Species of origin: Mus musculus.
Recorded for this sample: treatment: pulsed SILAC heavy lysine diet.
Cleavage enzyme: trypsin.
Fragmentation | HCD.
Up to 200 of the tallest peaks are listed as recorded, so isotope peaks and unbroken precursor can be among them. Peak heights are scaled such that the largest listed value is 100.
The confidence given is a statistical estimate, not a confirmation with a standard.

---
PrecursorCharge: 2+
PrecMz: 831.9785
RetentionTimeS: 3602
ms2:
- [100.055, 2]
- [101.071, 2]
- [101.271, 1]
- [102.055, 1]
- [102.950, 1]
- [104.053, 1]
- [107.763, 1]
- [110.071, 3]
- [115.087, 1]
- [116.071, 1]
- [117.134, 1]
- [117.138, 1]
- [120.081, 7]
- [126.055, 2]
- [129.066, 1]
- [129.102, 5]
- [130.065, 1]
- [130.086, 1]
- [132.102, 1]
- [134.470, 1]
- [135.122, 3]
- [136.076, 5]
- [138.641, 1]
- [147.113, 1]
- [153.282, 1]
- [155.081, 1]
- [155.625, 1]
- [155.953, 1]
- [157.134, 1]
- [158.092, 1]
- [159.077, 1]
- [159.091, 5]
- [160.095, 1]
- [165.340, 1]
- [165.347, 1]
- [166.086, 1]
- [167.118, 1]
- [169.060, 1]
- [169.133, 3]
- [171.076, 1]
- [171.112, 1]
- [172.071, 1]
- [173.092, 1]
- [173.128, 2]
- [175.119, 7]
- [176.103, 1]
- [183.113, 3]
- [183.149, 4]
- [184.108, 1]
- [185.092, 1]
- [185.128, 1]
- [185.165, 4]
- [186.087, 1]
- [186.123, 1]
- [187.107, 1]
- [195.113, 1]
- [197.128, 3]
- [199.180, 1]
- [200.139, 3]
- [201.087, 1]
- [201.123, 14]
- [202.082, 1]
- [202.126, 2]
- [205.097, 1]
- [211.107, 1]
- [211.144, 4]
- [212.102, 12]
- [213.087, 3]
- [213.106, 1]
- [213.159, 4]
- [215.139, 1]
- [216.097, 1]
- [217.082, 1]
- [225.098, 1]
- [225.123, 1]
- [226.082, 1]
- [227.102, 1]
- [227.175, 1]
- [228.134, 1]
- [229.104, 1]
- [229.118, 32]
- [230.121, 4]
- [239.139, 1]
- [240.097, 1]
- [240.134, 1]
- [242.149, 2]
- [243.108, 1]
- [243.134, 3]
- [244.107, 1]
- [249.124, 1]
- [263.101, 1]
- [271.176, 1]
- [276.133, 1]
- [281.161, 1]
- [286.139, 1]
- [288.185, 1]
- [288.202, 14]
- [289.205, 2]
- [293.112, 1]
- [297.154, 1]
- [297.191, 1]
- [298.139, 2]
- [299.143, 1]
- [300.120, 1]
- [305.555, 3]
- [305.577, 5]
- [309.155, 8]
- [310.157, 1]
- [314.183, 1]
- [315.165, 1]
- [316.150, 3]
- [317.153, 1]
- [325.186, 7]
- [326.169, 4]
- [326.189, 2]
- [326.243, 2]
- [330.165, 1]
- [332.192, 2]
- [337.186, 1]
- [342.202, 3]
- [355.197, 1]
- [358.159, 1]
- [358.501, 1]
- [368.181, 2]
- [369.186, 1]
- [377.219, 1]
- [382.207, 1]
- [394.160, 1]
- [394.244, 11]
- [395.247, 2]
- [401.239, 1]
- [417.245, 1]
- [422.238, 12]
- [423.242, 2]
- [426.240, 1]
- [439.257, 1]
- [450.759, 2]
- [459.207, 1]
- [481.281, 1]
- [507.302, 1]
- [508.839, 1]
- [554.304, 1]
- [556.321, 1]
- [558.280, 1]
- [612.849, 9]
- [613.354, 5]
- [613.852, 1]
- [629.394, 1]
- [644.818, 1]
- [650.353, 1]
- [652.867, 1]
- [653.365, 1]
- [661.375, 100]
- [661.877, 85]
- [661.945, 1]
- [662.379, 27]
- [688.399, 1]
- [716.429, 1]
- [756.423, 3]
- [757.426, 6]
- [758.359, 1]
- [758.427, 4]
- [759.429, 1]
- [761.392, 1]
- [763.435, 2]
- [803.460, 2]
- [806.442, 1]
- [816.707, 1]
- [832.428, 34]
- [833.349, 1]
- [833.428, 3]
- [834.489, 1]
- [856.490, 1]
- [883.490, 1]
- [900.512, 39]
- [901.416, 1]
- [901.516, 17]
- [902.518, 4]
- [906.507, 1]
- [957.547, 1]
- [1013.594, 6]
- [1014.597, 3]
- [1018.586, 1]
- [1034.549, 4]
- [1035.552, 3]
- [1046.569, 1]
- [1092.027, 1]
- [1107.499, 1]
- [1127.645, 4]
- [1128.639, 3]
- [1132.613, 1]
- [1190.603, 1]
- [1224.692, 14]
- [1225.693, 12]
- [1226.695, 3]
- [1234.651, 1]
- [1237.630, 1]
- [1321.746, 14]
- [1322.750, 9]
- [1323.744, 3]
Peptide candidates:
- VEIPPNLPSSLVELR (confidence 99%)
Elemental formula: C75H127N19O23
Calculated monoisotopic mass: 1661.9352 Da
Mass error: +4.3 ppm
Explained intensity: 71%
Backbone bonds with an ion: 12 of 14
Protein match: Biglycan (Bgn, P28653)
Neutral mass: 1661.942 Da
Fragment annotation: 175.119 -> y(1), 288.202 -> y(2), 417.245 -> y(3), 629.394 -> y(5), 716.429 -> y(6), 803.460 -> y(7), 900.512 -> y(8), 450.759 -> y(8)(2+), 1013.594 -> y(9), 507.302 -> y(9)(2+), 1127.645 -> y(10), 1224.692 -> y(11), 612.849 -> y(11)(2+), 1321.746 -> y(12), 661.375 -> y(12)(2+), 229.118 -> b(2), 342.202 -> b(3), 439.257 -> b(4), 650.353 -> b(6), 763.435 -> b(7), 1034.549 -> b(10), 158.092 -> y(1)-NH3, 271.176 -> y(2)-NH3, 883.490 -> y(8)-NH3, 652.867 -> y(12)-NH3(2+), 211.107 -> b(2)-H2O, 201.123 -> a(2), 167.118 -> internal PP-CO, 183.149 -> internal IP-CO, 184.108 -> internal PN-CO, 185.092 -> internal PS, 185.165 -> internal LV-CO, 195.113 -> internal PP, 200.139 -> internal NL-CO, 211.144 -> internal IP, 212.102 -> internal PN, 213.159 -> internal LV, 215.139 -> internal EI-CO, 225.123 -> internal EI-H2O, 228.134 -> internal NL, 243.134 -> internal EI, 309.155 -> internal PPN, 325.186 -> internal PNL, 422.238 -> internal IPPN, 102.055 -> E immonium, 202.126 -> a(2) 13C, 213.106 -> internal PN 13C, 230.121 -> b(2) 13C, 289.205 -> y(2) 13C, 310.157 -> internal PPN 13C, 326.189 -> internal PNL 13C, 423.242 -> internal IPPN 13C, 613.354 -> y(11)(2+) 13C, 613.852 -> y(11)(2+) 13C2, 653.365 -> y(12)-NH3(2+) 13C, 661.877 -> y(12)(2+) 13C, 662.379 -> y(12)(2+) 13C2, 901.516 -> y(8) 13C, 902.518 -> y(8) 13C2, 1014.597 -> y(9) 13C, 1035.552 -> b(10) 13C, 1128.639 -> y(10) 13C, 1225.693 -> y(11) 13C, 1226.695 -> y(11) 13C2, 1322.750 -> y(12) 13C, 1323.744 -> y(12) 13C2